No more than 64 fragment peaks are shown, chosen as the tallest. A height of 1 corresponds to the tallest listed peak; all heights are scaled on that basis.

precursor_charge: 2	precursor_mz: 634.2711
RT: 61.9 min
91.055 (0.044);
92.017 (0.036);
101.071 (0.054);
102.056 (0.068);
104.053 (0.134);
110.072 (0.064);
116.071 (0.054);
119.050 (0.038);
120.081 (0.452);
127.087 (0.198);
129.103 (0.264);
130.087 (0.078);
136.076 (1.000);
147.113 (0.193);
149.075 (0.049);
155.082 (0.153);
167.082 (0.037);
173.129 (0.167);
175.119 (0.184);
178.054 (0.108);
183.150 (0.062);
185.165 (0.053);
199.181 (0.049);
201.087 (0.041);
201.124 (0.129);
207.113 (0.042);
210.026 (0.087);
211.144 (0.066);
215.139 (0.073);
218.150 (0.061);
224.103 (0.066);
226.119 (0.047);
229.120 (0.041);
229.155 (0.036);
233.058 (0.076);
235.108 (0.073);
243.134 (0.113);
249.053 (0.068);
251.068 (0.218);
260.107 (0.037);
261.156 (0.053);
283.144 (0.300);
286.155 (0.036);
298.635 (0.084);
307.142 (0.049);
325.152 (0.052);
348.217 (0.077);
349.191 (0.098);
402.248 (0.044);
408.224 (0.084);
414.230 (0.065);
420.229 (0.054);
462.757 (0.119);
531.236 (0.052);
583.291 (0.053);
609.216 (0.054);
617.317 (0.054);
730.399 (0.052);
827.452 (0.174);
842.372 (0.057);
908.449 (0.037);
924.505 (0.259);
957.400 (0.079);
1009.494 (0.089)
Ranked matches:
1. YFDSGDYAMAK, probability 99%
Formula: C57H78N12O19S; Calculated monoisotopic mass: 1266.5227 Da; Cleavages seen: 7 of 10; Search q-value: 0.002; Order not shown by the fragments: Y1-F2, S4-D6
Peaks accounted for:
ion	m/z
imm(M)	104.05
imm(F)	120.08
y1-H2O	129.10
y1-NH3	130.09
imm(Y)	136.08
y1	147.11
y2-NH3	201.12
y2	218.15
a2	283.14
y3	349.19
y4	420.23
y5	583.29
y8	842.37
y9	957.40

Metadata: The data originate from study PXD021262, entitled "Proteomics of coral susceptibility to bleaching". Sample details: organism: Montipora capitata; material: coral tissue and skeletal matrix. Cleaved with trypsin. Fragment spectra were generated by HCD and measured on Q Exactive.